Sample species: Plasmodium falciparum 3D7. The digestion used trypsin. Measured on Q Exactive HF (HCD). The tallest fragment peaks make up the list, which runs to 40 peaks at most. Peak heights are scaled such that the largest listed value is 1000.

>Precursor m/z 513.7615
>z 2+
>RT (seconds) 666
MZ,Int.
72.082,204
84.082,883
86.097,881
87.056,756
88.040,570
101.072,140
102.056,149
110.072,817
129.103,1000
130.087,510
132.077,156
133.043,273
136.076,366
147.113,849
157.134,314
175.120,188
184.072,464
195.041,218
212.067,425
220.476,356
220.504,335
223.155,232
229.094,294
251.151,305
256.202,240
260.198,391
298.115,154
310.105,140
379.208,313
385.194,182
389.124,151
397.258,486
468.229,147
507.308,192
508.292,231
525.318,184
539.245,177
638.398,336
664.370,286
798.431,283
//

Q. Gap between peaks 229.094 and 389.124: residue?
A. The residue mass of cysteine (C) with carbamidomethylation is 160.031, which matches the gap of 160.030.

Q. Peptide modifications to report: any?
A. Yes, carbamidomethylation on C3.

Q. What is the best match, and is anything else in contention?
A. NNC[Carbamidomethyl]LQHIK (prob. 99%)

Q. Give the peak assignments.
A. imm. K-NH3 = 84.082; imm. L/I = 86.097; a1 = 87.056; imm. Q = 101.072; imm. H = 110.072; y1-H2O = 129.103; y1-NH3 = 130.087; imm. C(cam) = 133.043; y1 = 147.113; b2-NH3 = 212.067; HI-CO internal = 223.155; b2 = 229.094; HI internal = 251.151; y2 = 260.198; LQH internal = 379.208; b3 = 389.124; y3 = 397.258; y4-H2O = 507.308; y4-NH3 = 508.292; y4 = 525.318; C[Carbamidomethyl]LQH internal = 539.245; y5 = 638.398; y6 = 798.431

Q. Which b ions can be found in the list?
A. b2 and b3.

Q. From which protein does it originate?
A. Mature parasite-infected erythrocyte surface antigen (PF3D7_0500800, Q8I492), residues 128 to 135.

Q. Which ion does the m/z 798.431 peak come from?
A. The ion at m/z 798.431 is y6, corresponding to the last 6 residues (CLQHIK), charge 1+.